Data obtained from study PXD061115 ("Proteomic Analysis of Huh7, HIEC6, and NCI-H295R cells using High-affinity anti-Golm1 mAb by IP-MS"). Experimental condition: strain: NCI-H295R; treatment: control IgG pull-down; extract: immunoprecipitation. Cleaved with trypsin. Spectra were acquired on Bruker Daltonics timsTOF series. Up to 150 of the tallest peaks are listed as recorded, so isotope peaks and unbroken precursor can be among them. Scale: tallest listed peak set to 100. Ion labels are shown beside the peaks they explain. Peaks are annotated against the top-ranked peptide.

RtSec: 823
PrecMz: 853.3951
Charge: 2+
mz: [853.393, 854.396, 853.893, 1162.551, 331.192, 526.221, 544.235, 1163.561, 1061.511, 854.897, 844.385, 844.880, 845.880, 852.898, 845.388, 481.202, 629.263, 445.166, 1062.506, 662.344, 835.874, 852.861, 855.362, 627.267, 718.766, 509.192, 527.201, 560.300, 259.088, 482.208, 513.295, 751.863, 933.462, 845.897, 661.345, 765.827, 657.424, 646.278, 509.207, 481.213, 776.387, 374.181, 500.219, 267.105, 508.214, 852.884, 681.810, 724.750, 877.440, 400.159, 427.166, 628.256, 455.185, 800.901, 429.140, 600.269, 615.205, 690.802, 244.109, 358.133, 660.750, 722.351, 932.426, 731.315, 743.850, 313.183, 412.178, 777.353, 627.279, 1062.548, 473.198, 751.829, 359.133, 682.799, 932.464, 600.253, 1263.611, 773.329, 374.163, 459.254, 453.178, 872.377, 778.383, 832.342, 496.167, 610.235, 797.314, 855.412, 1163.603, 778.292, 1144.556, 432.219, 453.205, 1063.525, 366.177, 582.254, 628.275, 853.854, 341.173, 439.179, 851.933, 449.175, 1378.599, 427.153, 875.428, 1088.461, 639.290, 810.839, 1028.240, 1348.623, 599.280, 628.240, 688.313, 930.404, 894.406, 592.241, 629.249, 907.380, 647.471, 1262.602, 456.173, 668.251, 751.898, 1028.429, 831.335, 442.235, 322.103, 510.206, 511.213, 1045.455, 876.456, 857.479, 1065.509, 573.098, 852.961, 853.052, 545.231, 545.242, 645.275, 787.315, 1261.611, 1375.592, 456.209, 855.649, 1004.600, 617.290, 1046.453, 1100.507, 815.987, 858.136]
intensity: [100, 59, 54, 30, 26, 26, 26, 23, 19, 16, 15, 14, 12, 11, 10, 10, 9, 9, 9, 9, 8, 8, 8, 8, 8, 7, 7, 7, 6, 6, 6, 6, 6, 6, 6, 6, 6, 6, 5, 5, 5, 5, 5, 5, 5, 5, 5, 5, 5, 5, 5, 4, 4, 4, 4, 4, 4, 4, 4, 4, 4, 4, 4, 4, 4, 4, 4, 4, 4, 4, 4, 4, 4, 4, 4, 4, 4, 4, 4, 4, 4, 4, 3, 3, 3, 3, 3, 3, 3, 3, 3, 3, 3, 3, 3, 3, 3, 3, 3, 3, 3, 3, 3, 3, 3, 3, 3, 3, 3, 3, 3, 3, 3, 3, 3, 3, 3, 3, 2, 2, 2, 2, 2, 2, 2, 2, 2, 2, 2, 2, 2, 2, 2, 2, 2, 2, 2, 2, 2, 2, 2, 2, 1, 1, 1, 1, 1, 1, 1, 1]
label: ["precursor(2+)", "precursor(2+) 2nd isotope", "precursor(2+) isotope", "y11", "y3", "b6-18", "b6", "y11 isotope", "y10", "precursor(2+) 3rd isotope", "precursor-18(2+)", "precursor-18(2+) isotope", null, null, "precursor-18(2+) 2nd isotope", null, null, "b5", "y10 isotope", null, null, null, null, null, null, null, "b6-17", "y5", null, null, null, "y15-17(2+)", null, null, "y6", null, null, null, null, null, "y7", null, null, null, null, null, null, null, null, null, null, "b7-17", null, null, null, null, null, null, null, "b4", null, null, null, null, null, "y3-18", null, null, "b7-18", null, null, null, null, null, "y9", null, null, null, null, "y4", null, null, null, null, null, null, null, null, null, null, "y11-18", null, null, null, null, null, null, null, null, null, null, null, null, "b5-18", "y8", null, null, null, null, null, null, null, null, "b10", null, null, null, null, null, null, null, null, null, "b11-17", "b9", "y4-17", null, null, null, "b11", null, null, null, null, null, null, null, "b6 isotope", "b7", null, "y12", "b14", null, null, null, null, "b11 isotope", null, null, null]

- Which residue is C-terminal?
  Lysine, K.

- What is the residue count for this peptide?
  It has 17 residues.

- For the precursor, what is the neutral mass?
  Applying (m/z − 1.00728) × 2 yields 1704.776 Da.

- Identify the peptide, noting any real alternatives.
  1) ADGNSVTQ[+0.9840]GVDTTQPSK: high

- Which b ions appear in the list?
  b4, b5, b6, b7, b9, b10, b11 and b14.

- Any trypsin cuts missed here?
  Count: 0.